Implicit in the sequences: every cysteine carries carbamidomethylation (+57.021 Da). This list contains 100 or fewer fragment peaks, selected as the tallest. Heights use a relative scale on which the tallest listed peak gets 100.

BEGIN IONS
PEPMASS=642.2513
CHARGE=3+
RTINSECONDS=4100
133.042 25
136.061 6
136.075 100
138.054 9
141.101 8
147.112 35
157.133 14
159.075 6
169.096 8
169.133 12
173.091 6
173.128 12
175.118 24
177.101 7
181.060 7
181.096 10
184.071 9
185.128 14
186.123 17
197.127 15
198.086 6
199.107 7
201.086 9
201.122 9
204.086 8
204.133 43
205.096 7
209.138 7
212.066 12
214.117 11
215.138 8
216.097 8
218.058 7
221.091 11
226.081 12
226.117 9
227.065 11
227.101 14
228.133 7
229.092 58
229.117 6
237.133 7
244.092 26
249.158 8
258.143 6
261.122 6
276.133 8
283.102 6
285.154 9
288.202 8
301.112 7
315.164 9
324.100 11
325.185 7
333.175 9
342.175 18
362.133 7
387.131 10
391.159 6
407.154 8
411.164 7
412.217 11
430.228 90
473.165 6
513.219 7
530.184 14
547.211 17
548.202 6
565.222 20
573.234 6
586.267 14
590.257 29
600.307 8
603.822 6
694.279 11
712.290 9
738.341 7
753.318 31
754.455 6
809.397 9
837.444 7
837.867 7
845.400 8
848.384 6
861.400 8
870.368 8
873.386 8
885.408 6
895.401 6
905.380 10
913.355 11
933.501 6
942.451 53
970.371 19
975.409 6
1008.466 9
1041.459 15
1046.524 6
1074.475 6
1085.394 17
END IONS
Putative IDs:
1. QDYTGFQDGCYCPEGK, very strong
PTMs: only the fixed ones; Mass error: -4.3 ppm; Matched intensity: 50%; Backbone bonds with an ion: 13 of 15; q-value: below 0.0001; Order not fixed by the main ion series: Q1-D2, T4-G5
Assigned peaks: 136.08 [immonium Y] | 430.23 [y4] | 204.13 [y2] | 147.11 [y1] | 753.32 [y6] | 590.26 [y5] | 244.09 [b2] | 133.04 [immonium C(cam)] | 565.22 [b5] | 970.37 [y8] | 186.12 [y2-H2O] | 1085.39 [y9] | 547.21 [b5-H2O] | 227.10 [PE internal] | 226.08 [b2-H2O] | 694.28 [b6-H2O] | 412.22 [y4-H2O] | 913.36 [y7] | 227.07 [b2-NH3] | 324.10 [CY internal] | 387.13 [CPE internal] | 333.18 [y3] | 712.29 [b6] | 315.16 [y3-H2O] | 407.15 [b3] | 216.10 [a2] | 276.13 [FQ internal] | 177.10 [GF-CO internal] | 199.11 [PE-CO internal] | 218.06 [GC internal] | 205.10 [GF internal] | 301.11 [QDG internal] | 573.23 [y5-NH3] | 159.08 [TG internal] | 391.16 [FQD internal]

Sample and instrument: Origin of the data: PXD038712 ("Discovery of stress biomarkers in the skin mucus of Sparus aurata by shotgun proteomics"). organism=Sparus aurata. The sample: material: skin mucus; treatment: hypoxia. The proteins underwent trypsin digestion. MS used: Q Exactive.